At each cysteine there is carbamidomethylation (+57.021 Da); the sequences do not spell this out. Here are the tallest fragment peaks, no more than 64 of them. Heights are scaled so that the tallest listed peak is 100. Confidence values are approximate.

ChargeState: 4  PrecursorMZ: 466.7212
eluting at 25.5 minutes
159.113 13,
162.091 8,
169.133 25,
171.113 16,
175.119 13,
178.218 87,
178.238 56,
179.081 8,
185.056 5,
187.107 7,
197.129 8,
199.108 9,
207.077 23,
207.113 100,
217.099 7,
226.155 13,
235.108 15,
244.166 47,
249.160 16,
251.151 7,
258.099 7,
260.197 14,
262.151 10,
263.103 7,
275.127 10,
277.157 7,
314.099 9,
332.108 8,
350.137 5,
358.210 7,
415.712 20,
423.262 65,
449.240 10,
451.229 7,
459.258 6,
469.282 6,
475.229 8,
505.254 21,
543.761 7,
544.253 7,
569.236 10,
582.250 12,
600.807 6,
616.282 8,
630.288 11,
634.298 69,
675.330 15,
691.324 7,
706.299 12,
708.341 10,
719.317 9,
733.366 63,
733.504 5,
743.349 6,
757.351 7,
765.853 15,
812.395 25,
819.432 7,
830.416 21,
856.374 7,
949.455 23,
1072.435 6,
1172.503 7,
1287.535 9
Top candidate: VSFDSELHHHSETNPK
Reliability: high, 99%
Calculated monoisotopic mass: 1862.8547 Da; Mass error: +0.5 ppm; Cleavages seen: 10 of 15; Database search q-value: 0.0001; Precursor neutral mass: 1862.856 Da
Fragment matches:
- 159.113: a2
- 187.107: b2
- 226.155: y2-H2O
- 244.166: y2
- 358.210: y3
- 459.258: y4
- 475.229: y8 2+
- 543.761: y9 2+
- 675.330: y6
- 708.341: y12 2+
- 757.351: y13-NH3 2+
- 765.853: y13 2+
- 812.395: y7
- 949.455: y8

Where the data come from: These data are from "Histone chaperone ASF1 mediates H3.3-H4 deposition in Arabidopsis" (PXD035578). Organism(s): Arabidopsis thaliana. Recorded for this sample: strain: Col-0; method: IP-MS, 140 min gradient, Orbitrap. Proteins were proteolysed with trypsin. Acquired with HCD fragmentation.